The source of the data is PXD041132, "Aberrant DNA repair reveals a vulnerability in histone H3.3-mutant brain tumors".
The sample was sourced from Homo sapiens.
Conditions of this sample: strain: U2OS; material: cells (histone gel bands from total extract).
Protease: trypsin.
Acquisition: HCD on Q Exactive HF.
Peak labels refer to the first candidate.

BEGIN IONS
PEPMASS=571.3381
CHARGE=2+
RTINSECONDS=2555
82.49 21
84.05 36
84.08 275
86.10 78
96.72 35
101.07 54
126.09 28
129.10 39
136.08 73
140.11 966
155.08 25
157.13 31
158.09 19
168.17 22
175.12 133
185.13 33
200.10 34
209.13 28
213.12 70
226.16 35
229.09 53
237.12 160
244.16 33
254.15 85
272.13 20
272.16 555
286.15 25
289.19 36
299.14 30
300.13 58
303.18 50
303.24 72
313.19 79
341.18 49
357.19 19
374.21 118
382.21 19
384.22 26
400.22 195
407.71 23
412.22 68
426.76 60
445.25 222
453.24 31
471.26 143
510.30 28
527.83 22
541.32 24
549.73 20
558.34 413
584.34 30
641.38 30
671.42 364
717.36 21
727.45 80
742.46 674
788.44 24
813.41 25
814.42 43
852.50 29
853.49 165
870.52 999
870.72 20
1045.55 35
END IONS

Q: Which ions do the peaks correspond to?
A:
84.05  imm Q-NH3
86.10  imm L/I
101.07  imm Q
157.13  int. AI-CO
158.09  y1-NH3
175.12  y1
185.13  int. AI
200.10  int. QA
244.16  a2
254.15  b2-H2O
272.16  b2
286.15  y2-NH3
303.18  y2
313.19  int. K(prop)Q
357.19  y3-NH3
374.21  y3
382.21  b3-H2O
384.22  int. K(prop)QA
400.22  b3
445.25  y4
453.24  b4-H2O
471.26  b4
527.83  y9^2+
558.34  y5
584.34  b5
671.42  y6
742.46  y7
853.49  y8-NH3
870.52  y8

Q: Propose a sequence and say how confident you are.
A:
- SK(prop)QAILAAQR (90%)

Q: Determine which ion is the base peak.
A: The signal at m/z 870.52 corresponds to y8, namely the last 8 residues (QAILAAQR), charge 1+.